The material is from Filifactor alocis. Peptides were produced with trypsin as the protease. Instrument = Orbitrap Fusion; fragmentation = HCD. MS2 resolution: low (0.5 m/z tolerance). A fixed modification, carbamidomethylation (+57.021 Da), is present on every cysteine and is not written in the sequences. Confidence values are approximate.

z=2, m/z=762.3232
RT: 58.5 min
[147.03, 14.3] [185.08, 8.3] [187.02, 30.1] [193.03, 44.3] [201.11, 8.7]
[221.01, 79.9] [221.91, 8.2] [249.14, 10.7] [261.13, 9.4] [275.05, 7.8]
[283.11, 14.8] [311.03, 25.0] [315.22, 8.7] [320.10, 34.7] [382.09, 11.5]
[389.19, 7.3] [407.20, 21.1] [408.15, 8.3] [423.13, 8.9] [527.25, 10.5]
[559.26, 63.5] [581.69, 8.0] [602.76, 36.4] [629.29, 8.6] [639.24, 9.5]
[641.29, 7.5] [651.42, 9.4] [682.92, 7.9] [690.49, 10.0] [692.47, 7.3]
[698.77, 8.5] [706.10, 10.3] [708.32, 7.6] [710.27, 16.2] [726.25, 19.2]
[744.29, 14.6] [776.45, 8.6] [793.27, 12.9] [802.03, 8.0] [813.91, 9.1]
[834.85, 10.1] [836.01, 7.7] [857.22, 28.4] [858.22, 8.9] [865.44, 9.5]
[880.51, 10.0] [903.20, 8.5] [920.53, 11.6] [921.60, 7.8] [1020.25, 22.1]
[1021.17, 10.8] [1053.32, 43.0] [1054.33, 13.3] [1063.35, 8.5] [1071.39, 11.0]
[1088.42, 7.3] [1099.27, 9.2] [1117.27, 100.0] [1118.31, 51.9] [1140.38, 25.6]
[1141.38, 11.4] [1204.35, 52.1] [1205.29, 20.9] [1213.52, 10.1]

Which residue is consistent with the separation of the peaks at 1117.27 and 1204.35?
The match is serine (S): gap 87.08, residue mass 87.03.

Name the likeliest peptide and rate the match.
{"GYVSPYMSTDM(+15.99)EK": "98%"}

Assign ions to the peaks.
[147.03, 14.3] [y1] [185.08, 8.3] [unknown] [187.02, 30.1] [unknown] [193.03, 44.3] [a2] [201.11, 8.7] [unknown]
[221.01, 79.9] [b2] [221.91, 8.2] [unknown] [249.14, 10.7] [unknown] [261.13, 9.4] [unknown] [275.05, 7.8] [unknown]
[283.11, 14.8] [unknown] [311.03, 25.0] [unknown] [315.22, 8.7] [unknown] [320.10, 34.7] [b3] [382.09, 11.5] [unknown]
[389.19, 7.3] [b4-H2O] [407.20, 21.1] [b4] [408.15, 8.3] [unknown] [423.13, 8.9] [y3] [527.25, 10.5] [unknown]
[559.26, 63.5] [y9^2] [581.69, 8.0] [unknown] [602.76, 36.4] [y10^2] [629.29, 8.6] [unknown] [639.24, 9.5] [y5]
[641.29, 7.5] [unknown] [651.42, 9.4] [unknown] [682.92, 7.9] [unknown] [690.49, 10.0] [unknown] [692.47, 7.3] [unknown]
[698.77, 8.5] [unknown] [706.10, 10.3] [unknown] [708.32, 7.6] [y6-H2O] [710.27, 16.2] [unknown] [726.25, 19.2] [y6]
[744.29, 14.6] [unknown] [776.45, 8.6] [unknown] [793.27, 12.9] [unknown] [802.03, 8.0] [unknown] [813.91, 9.1] [unknown]
[834.85, 10.1] [unknown] [836.01, 7.7] [unknown] [857.22, 28.4] [y7] [858.22, 8.9] [y7 M+1] [865.44, 9.5] [unknown]
[880.51, 10.0] [unknown] [903.20, 8.5] [unknown] [920.53, 11.6] [unknown] [921.60, 7.8] [unknown] [1020.25, 22.1] [y8]
[1021.17, 10.8] [y8 M+1] [1053.32, 43.0] [unknown] [1054.33, 13.3] [unknown] [1063.35, 8.5] [unknown] [1071.39, 11.0] [unknown]
[1088.42, 7.3] [unknown] [1099.27, 9.2] [unknown] [1117.27, 100.0] [y9] [1118.31, 51.9] [y9 M+1] [1140.38, 25.6] [unknown]
[1141.38, 11.4] [unknown] [1204.35, 52.1] [y10] [1205.29, 20.9] [y10 M+1] [1213.52, 10.1] [unknown]

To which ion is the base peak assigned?
What appears at m/z 1117.27 is y9, namely the last 9 residues (PYMSTDMEK), charge 1+.

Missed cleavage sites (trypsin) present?
No site was missed.

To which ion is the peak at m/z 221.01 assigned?
m/z 221.01: b2, the first 2 residues (GY), charge 1+.

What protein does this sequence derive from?
Chaperonin GroEL (groEL, D6GT67), residues 196 to 208.